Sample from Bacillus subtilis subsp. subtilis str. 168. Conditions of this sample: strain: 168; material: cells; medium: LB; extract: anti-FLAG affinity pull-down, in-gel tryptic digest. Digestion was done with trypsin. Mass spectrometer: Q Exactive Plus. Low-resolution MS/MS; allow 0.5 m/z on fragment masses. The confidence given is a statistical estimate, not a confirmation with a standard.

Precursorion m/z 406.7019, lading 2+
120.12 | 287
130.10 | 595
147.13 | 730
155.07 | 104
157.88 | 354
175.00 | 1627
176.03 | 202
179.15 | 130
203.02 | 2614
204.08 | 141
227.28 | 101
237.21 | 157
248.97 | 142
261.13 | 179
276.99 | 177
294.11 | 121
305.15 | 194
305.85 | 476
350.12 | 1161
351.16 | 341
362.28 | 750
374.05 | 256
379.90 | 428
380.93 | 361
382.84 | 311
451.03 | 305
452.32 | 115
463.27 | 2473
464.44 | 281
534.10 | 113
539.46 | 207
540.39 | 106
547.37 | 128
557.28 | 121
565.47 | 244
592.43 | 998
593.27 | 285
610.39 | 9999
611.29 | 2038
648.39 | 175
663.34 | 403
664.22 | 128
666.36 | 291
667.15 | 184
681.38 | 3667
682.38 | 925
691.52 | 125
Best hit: MAFTTNK, 0.99
Mods: none
Formula: C35H57N9O11S
Error: -0.7 ppm
Share of listed intensity explained: 85%
Precursor neutral mass: 811.389 Da
Annotation: imm(F) 120.12; y1-NH3 130.10; y1 147.13; a2 175.00; b2 203.02; y5²⁺ 305.85; b3 350.12; b3 iso1 351.16; y3 362.28; b4 451.03; y4 463.27; y4 iso1 464.44; y5-H2O 592.43; y5 610.39; y5 iso1 611.29; y6-H2O 663.34; y6-H2O iso1 664.22; b6 666.36; y6 681.38; y6 iso1 682.38